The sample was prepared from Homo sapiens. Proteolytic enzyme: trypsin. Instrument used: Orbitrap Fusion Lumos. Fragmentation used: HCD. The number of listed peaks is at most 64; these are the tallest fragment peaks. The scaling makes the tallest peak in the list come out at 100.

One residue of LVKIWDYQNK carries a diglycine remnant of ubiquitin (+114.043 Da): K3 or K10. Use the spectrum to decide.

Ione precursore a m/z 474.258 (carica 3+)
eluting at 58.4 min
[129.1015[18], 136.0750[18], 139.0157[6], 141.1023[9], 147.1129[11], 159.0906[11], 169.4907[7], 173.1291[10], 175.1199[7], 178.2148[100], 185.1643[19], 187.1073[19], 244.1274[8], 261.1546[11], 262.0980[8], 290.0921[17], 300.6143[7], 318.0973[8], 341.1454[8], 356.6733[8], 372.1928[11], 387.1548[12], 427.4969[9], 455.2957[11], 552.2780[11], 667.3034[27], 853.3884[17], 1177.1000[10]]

b3 at 455.2957, y5 at 667.3034 and y6 at 853.3884 will fit K3 but will not fit K10. The modified site is K3, giving LVK[+114.0429]IWDYQNK.

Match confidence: confident, 99%
Marked peaks: {"y5": 667.30, "a2": 185.16, "immonium Y": 136.08, "y1-18": 129.10, "y6": 853.39, "y3-17": 372.19, "immonium W": 159.09, "b3": 455.30, "y1": 147.11, "y2": 261.15, "y4": 552.28, "y2-17": 244.13}